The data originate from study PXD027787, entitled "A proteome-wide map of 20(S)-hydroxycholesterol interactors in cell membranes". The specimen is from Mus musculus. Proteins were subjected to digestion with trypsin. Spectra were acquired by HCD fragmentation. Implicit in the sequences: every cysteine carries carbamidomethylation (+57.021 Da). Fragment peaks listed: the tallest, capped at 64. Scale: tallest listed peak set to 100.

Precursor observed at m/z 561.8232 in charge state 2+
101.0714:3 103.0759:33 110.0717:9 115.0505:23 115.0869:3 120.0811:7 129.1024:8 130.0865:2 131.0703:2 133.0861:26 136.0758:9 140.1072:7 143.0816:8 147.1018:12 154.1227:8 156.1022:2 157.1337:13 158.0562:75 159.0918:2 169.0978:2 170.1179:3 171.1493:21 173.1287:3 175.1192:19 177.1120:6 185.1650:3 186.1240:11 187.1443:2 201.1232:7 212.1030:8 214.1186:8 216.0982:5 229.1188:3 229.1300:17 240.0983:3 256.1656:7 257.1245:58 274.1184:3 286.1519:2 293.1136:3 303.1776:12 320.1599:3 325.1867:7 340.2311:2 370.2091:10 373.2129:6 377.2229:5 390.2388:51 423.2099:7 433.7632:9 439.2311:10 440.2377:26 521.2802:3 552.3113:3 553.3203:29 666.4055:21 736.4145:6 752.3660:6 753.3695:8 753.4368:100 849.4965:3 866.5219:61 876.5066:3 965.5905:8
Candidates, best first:
1. [Carbamyl]-NVLSLLHQR 85%
PTMs: carbamylation on the N-terminus; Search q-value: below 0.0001; Measured neutral mass: 1121.632 Da; Stretches of unproven order: none
Assigned peaks:
753.44  y6
158.06  b1
866.52  y7
257.12  b2
553.32  y4
440.24  y3
666.41  y5
175.12  y1
229.13  a2
303.18  y2
439.23  b4-H2O
370.21  b3
433.76  y7++
110.07  imm. H
965.59  y8
201.12  int LS
423.21  y3-NH3
736.41  y6-NH3
377.22  y6++
552.31  b5-H2O
849.50  y7-NH3
173.13  int LS-CO
240.10  b2-NH3
101.07  imm. Q
286.15  y2-NH3